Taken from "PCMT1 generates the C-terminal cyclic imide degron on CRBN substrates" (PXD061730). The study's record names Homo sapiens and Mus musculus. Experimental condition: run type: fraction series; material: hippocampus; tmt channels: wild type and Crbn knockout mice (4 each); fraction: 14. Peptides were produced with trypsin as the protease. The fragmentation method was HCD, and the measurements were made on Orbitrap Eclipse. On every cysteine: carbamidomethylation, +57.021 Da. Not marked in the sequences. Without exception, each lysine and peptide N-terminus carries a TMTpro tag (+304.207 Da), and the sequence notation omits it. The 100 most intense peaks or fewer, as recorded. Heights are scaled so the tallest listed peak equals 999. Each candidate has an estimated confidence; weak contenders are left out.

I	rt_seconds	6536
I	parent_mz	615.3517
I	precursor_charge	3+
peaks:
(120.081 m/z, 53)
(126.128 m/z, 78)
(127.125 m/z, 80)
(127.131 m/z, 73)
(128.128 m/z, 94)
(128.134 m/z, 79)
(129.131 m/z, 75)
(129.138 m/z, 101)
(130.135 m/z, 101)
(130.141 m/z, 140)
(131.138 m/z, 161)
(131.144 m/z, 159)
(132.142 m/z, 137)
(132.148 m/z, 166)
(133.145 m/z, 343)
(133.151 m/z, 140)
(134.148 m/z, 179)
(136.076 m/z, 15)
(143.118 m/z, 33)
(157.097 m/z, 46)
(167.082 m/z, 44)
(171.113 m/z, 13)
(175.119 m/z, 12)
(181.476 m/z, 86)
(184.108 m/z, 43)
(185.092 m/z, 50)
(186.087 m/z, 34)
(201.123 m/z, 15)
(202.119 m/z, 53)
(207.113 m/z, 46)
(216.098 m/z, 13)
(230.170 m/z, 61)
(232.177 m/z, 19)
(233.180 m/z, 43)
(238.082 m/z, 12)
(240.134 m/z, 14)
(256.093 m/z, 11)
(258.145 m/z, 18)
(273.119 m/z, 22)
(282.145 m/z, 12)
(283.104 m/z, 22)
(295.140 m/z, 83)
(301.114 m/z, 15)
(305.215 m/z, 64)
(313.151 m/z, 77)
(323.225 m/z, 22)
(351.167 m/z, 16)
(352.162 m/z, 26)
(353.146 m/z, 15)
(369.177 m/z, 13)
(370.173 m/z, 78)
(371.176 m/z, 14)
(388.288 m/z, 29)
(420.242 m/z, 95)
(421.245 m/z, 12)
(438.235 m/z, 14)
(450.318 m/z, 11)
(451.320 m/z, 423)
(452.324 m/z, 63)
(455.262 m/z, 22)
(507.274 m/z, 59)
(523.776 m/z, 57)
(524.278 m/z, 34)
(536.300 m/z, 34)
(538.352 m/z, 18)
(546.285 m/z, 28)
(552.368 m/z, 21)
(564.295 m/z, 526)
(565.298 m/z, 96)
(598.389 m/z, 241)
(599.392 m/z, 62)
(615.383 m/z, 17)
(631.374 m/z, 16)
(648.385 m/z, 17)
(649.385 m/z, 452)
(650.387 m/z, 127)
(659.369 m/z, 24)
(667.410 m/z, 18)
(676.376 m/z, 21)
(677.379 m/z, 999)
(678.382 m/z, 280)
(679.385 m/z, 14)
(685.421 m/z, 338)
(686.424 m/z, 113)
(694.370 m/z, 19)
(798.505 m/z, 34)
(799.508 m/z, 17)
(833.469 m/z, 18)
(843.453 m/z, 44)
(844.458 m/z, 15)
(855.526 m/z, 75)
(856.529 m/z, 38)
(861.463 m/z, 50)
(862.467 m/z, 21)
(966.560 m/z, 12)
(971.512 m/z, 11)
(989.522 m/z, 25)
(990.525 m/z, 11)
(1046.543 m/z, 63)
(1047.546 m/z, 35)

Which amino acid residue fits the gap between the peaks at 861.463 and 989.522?
Gap 128.059: glutamine (Q), residue mass 128.059.

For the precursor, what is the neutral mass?
First m/z − 1.00728, then × 3: 1843.033 Da.

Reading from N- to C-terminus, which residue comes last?
That is lysine (K).

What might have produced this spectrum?
DSGLPSQGLSFK
Assignment confidence: 99%

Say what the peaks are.
b4 677.379, b3 564.295, a4 649.385, y1 451.320, reporter 133.145, y3 685.421, b4 iso1 678.382, y2 598.389, reporter 134.148, reporter 132.148, reporter 131.138, reporter 131.144, reporter 130.141, reporter 133.151, reporter 132.142, a4 iso1 650.387, y3 iso1 686.424, reporter 130.135, reporter 129.138, b3 iso1 565.298, b1 420.242, reporter 128.128, int PSQ-H2O 295.140, reporter 127.125, reporter 128.134, reporter 126.128, int PSQG 370.173, int PSQ 313.151, y5 855.526, reporter 129.131, reporter 127.131, intact tag 305.215, y1 iso1 452.324, b8 1046.543, y2 iso1 599.392, b2 507.274, immonium F 120.081, int PS 185.092, b6 861.463, int PS-CO 157.097, int PS-H2O 167.082, b6-H2O 843.453, y5 iso1 856.529, b8 iso1 1047.546, y4 798.505, int QG 186.087, a3 536.300, int GL-CO 143.118, b3-H2O 546.285, b7 989.522, b4-H2O 659.369, int SQG 273.119, b6 iso1 862.467, a6 833.469, y3-H2O 667.410, int SGL 258.145, y4 iso1 799.508, int LS 201.123, b6-H2O iso1 844.458, b4 iso2 679.385, int PSQG iso1 371.176, int SGL-H2O 240.134, int GL 171.113, int SQ 216.098, y6-NH3 966.560, b1 iso1 421.245, b7 iso1 990.525, b7-H2O 971.512